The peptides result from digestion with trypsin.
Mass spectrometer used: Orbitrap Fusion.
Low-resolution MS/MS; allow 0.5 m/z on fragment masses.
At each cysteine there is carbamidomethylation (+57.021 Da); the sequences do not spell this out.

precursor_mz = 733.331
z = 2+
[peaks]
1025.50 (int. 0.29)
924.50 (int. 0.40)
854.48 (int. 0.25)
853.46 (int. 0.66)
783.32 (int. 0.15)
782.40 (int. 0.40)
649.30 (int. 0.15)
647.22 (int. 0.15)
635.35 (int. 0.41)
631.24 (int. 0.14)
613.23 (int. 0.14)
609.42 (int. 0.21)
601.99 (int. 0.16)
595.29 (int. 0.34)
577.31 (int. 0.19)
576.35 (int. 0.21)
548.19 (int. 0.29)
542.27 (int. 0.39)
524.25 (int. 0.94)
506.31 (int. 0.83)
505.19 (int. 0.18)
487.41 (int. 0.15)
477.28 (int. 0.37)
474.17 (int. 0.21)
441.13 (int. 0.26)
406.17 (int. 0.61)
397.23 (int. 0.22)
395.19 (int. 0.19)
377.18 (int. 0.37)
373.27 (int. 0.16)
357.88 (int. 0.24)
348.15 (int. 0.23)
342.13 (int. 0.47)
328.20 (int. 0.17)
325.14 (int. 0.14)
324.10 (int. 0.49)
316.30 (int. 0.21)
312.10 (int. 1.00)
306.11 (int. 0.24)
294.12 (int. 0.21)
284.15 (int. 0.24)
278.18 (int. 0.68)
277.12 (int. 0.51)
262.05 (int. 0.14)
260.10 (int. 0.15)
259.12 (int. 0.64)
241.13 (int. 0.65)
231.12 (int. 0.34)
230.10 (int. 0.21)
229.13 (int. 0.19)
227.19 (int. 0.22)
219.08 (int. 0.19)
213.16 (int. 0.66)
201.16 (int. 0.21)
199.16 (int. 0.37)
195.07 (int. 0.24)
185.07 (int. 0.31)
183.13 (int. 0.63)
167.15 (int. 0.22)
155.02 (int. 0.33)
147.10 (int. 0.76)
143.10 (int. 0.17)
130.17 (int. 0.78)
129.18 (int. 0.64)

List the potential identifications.
[Gln->pyro-Glu]-QAEETAAFEEVMK (prob. 99%)

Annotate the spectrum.
y1-H2O 129.18, y1 147.10, a2 155.02, b2 183.13, y2 278.18, a3 284.15, b3-H2O 294.12, b3 312.10, y3 377.18, b4 441.13, y4 506.31, b5-H2O 524.25, b5 542.27, b6-H2O 595.29, b6 613.23, y5 635.35, y6 782.40, y6 13C 783.32, y7 853.46, y7 13C 854.48, y8 924.50, y9 1025.50

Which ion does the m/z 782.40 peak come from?
m/z 782.40 is due to y6, that is, the last 6 residues (FEEVMK), charge 1+.

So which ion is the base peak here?
m/z 312.10 represents b3, namely the first 3 residues (QAE), charge 1+.